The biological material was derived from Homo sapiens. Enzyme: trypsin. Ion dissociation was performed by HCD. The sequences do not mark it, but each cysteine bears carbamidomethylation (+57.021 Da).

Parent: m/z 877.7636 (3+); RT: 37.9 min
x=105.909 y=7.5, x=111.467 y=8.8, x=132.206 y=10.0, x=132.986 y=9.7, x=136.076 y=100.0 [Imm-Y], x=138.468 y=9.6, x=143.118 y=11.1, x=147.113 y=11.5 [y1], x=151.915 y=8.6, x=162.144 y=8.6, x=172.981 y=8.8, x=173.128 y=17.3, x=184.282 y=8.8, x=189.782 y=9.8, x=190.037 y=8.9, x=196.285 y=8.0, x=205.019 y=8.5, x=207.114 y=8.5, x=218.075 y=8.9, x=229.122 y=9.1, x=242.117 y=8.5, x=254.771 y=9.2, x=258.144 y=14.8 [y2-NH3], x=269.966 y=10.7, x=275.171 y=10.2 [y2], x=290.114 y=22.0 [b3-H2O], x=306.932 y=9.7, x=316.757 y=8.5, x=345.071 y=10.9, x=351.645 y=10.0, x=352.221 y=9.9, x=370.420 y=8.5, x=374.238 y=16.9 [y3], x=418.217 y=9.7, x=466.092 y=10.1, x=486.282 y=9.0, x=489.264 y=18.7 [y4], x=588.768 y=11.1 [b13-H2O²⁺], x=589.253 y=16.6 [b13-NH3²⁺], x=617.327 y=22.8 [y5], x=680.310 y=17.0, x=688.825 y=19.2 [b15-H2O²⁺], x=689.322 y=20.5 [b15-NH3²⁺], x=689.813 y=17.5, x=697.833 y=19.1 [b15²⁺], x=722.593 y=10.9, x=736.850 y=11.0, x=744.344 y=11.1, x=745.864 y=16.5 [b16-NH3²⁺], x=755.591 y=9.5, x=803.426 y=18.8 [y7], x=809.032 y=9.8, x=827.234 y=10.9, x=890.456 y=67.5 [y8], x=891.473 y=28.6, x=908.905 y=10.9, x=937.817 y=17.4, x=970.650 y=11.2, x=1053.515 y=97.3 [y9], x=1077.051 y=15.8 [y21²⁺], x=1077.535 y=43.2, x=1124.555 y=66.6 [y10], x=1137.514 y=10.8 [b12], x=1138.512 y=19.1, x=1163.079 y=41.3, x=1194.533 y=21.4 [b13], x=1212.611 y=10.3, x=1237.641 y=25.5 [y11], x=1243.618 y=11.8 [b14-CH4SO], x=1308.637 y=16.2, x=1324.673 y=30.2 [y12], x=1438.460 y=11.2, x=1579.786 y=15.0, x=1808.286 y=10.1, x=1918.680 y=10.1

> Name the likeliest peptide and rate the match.
GSYGNGGAM[Oxidation]RVAGISLAYSSVQDVQK
Match probability: 0.99

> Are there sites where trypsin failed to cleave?
The chain stayed uncut after R10, which makes 1.

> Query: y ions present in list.
y1, y2, y3, y4, y5, y7, y8, y9, y10, y11, y12 and y21.